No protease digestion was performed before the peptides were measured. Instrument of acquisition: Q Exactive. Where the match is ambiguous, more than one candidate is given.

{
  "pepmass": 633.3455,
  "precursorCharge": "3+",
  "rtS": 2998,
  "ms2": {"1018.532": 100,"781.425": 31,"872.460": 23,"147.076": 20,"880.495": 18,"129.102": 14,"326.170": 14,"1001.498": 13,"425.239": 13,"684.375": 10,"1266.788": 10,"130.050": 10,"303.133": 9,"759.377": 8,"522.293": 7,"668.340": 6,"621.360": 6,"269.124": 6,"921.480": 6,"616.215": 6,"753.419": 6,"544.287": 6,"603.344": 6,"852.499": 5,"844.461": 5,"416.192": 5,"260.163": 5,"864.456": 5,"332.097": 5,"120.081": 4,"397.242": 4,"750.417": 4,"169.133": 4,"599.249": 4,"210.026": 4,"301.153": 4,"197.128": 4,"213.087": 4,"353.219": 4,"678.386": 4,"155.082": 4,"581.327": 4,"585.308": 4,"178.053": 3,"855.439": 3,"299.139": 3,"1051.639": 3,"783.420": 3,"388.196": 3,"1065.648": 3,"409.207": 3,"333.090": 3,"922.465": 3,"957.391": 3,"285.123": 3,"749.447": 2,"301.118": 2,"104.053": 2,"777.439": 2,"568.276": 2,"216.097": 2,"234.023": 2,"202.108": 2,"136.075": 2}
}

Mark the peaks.
1018.53 is y9; 781.43 is b7; 147.08 is y1; 880.50 is b8; 326.17 is int(PDL); 1001.50 is y9-17; 425.24 is int(VPDL); 130.05 is y1-17; 522.29 is int(PVPDL); 668.34 is b6; 621.36 is int(PVPDLV); 269.12 is int(PGN); 921.48 is y8; 544.29 is int(PGNFK); 603.34 is y5; 852.50 is a8; 416.19 is int(PGNF); 260.16 is y2; 864.46 is y7; 120.08 is immonium F; 750.42 is y6; 169.13 is int(PV-28); 197.13 is int(PV); 213.09 is int(PD); 155.08 is int(PG); 409.21 is int(PVPD); 104.05 is immonium M; 216.10 is int(SQ)

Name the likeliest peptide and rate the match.
MKPVPDLVPGNFKSQLQ
Match confidence: 99%